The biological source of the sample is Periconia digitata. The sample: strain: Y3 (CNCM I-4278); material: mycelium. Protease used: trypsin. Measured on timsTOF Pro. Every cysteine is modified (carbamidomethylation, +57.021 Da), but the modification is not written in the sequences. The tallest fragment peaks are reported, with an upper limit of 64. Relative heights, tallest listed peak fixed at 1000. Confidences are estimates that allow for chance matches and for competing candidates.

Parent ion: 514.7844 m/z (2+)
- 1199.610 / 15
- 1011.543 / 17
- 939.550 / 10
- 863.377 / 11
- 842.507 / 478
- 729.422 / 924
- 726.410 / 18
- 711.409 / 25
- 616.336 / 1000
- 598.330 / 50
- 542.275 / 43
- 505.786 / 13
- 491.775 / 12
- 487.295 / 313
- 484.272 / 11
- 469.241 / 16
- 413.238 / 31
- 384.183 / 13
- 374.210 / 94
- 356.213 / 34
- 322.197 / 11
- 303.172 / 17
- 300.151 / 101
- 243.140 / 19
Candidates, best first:
1. GELLELAQR - 0.99
Theoretical neutral mass: 1027.5662 Da
Share of listed intensity explained: 96%
Cleavages seen: 6 of 8
Protein match: Uncharacterized protein (PDIGIT_LOCUS184, A0A9W4XFZ5)
Precursor neutral mass: 1027.554 Da
Order taken from the database: G1-E2, Q8-R9
Fragment matches: 300.151 -> b3, 303.172 -> y2, 356.213 -> y6-18^2, 374.210 -> y3, 413.238 -> b4, 487.295 -> y4, 505.786 -> prec-18^2, 542.275 -> b5, 598.330 -> y5-18, 616.336 -> y5, 711.409 -> y6-18, 726.410 -> b7, 729.422 -> y6, 842.507 -> y7